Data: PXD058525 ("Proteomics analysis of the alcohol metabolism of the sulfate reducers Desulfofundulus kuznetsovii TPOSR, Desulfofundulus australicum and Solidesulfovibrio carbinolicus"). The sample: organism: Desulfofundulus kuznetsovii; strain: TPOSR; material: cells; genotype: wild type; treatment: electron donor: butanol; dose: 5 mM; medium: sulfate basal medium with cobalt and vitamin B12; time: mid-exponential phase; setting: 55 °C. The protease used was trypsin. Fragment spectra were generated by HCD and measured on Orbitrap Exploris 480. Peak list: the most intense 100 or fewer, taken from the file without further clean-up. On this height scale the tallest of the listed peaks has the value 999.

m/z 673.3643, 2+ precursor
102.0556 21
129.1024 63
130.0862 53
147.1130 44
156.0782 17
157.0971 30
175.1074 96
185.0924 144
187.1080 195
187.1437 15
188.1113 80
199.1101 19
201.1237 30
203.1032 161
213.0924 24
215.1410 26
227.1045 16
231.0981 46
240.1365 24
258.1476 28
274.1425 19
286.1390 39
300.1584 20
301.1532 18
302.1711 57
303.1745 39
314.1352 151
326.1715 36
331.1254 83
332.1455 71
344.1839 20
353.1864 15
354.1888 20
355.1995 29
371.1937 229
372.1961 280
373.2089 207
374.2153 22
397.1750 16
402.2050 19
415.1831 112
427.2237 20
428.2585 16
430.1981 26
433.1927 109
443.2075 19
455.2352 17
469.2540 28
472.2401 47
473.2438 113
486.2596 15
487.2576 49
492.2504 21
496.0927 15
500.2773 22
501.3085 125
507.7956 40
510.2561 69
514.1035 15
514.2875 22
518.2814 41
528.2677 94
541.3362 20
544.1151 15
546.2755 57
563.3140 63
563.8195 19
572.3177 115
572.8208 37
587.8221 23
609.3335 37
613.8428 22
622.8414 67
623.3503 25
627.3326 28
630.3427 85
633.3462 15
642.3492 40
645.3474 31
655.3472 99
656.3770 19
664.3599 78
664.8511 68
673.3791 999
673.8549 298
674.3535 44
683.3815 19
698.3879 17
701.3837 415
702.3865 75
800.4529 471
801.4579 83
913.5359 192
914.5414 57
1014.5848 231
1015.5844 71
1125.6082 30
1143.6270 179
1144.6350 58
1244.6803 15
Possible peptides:
* TTETLVAEKPEK (prob. 99%)
PTMs: none | Chemical formula: C58H100N14O22 | Theoretical neutral mass: 1344.7137 Da | Bonds covered: 10 of 11 | Neutral mass: 1344.714 Da | Termini: one end was not made by the enzyme | Order not shown by the fragments: P10-E11
Fragment matches:
m/z 102.06: immonium E
m/z 129.10: y1-H2O
m/z 130.09: y1-NH3
m/z 147.11: y1
m/z 175.11: a2
m/z 185.09: b2-H2O
m/z 187.14: TL-CO internal
m/z 199.11: PE-CO internal
m/z 203.10: b2
m/z 215.14: TL internal
m/z 227.10: PE internal
m/z 231.10: TE internal
m/z 258.15: y2-H2O
m/z 300.16: VAE internal
m/z 314.14: b3-H2O
m/z 326.17: ETL-H2O internal
m/z 332.15: b3
m/z 344.18: ETL internal
m/z 355.20: y3-H2O
m/z 373.21: y3
m/z 374.22: y3+i
m/z 415.18: b4-H2O
m/z 433.19: b4
m/z 501.31: y4
m/z 507.80: y9^2
m/z 518.28: a5
m/z 528.27: b5-H2O
m/z 546.28: b5
m/z 563.31: y10-H2O^2
m/z 563.82: y10-H2O^2+i
m/z 572.32: y10^2
m/z 572.82: y10^2+i
m/z 622.84: y11^2
m/z 627.33: b6-H2O
m/z 630.34: y5
m/z 645.35: b6
m/z 664.36: p-H2O^2
m/z 664.85: p-NH3^2
m/z 701.38: y6
m/z 702.39: y6+i
m/z 800.45: y7
m/z 801.46: y7+i
m/z 913.54: y8
m/z 914.54: y8+i
m/z 1014.58: y9
m/z 1015.58: y9+i
m/z 1125.61: y10-H2O
m/z 1143.63: y10
m/z 1144.64: y10+i
m/z 1244.68: y11